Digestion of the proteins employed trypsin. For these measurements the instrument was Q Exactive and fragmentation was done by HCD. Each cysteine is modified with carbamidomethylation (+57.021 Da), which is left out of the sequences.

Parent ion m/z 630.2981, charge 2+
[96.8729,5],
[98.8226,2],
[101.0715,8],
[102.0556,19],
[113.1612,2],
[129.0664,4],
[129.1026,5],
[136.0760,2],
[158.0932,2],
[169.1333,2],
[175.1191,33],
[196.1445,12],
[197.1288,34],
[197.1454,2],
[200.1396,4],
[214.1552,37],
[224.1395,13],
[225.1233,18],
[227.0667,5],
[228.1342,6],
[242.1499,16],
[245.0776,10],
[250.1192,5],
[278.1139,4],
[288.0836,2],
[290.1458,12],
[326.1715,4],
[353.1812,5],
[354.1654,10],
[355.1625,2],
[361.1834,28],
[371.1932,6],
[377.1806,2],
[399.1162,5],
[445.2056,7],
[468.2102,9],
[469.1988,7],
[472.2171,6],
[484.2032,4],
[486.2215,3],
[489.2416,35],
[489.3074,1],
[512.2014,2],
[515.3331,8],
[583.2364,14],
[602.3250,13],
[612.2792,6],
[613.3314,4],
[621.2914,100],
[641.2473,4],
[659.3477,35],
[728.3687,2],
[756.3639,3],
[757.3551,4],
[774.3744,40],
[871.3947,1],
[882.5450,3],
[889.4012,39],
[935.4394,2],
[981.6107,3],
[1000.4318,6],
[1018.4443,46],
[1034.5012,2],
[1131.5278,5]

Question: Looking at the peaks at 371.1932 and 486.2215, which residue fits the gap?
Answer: The gap amounts to 115.0283; the matching residue is aspartate (D) at residue mass 115.0269.

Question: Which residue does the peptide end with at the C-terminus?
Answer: Arginine [R].

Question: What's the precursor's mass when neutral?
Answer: 1258.582 Da; that is (m/z − 1.00728) times 2.

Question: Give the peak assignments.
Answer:
y1+: 175.1191
y2+: 290.1458
y3+: 361.1834
y4+: 489.2416
y5+: 602.3250
y6+: 659.3477
y7+: 774.3744
y8+: 889.4012
y8++: 445.2056
y9+: 1018.4443
y10+: 1131.5278
b2+: 242.1499
b3+: 371.1932
b4+: 486.2215
y1-NH3+: 158.0932
y4-NH3+: 472.2171
y7-H2O+: 756.3639
y7-NH3+: 757.3551
y8-H2O+: 871.3947
y9-H2O+: 1000.4318
b2-H2O+: 224.1395
b2-NH3+: 225.1233
b3-H2O+: 353.1812
b3-NH3+: 354.1654
b4-H2O+: 468.2102
b5-H2O+: 583.2364
b6-NH3+: 641.2473
a1+: 101.0715
a2+: 214.1552
precursor-H2O++: 621.2914
internal-ED-H2O: 227.0667
internal-ED: 245.0776
internal-DN(+0.98)G: 288.0836
E immonium: 102.0556

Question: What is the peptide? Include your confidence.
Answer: QLEDN(+0.98)GIQADR
How sure: 0.99

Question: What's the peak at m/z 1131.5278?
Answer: m/z 1131.5278 is y10+: the last 10 residues (LEDNGIQADR), charge 1+.

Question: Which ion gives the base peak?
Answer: m/z 621.2914 is due to precursor-H2O++, that is, the whole peptide after loss of water.

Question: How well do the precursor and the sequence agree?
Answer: Error +2.1 ppm vs. calculated m/z 630.2968.